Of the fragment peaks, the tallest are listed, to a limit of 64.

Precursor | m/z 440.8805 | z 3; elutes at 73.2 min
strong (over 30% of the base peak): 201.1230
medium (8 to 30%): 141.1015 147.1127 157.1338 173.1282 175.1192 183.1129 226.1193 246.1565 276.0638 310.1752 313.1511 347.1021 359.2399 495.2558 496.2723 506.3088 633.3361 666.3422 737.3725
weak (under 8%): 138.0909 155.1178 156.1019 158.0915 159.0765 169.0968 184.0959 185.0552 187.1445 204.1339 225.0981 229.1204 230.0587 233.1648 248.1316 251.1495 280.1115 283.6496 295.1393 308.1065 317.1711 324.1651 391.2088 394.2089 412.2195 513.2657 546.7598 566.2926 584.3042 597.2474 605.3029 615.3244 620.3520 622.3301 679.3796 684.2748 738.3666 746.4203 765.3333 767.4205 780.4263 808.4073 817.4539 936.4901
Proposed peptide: DLC[Carbamidomethyl]DAIHSVYK
Estimated probability: 99%
Other candidates: none in contention
Mods: carbamidomethylation on C3
Formula: C57H89N15O19S
Theoretical neutral mass: 1319.6180 Da
Cleavages seen: 7 of 10
Annotation: 147.1127 y1, 201.1230 a2, 229.1204 b2, 310.1752 y2, 317.1711 y5++, 324.1651 int. HSV, 347.1021 int. C[Carbamidomethyl]DA, 496.2723 y4, 546.7598 y9++, 615.3244 y5-H2O, 633.3361 y5, 746.4203 y6, 817.4539 y7

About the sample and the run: Species sampled: Cupriavidus metallidurans CH34. Experimental condition: medium: Tris-buffered mineral salt medium with sodium gluconate. The peptides come from proteins digested with trypsin. Mass spectrometer: Orbitrap Exploris 480. Fragmentation method: HCD.